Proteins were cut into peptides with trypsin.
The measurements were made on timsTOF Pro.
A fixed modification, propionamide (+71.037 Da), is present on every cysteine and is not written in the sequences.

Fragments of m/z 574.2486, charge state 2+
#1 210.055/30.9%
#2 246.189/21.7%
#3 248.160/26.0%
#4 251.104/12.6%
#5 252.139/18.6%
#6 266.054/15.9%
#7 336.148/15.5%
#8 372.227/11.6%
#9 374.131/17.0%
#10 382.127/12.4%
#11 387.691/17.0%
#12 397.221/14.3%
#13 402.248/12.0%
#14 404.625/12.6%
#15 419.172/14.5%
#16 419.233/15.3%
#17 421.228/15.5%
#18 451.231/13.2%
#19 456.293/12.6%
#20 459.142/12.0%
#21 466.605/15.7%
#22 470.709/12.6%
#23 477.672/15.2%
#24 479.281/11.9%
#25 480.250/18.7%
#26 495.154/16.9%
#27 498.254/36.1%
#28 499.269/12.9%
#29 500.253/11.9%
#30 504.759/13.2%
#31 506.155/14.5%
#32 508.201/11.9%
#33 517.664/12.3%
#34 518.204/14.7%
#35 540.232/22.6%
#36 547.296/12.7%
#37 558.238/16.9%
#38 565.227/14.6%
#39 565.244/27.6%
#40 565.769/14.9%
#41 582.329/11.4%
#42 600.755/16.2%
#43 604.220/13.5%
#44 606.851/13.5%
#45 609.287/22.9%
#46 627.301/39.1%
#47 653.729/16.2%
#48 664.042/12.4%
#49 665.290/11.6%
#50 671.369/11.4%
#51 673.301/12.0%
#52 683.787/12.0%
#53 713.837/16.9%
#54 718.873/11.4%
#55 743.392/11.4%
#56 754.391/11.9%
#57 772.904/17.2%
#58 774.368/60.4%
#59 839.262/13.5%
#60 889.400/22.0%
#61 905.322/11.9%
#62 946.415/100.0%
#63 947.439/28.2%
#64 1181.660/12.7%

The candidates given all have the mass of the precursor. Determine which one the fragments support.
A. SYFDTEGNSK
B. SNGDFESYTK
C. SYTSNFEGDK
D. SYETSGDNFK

B fits best.

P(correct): 0.99
Fragment assignments: [(248.160, "y2"), (374.131, "b4"), (387.691, "y6++"), (480.250, "y4-H2O"), (498.254, "y4"), (565.244, "precursor-H2O++"), (609.287, "y5-H2O"), (627.301, "y5"), (774.368, "y6"), (889.400, "y7"), (946.415, "y8")]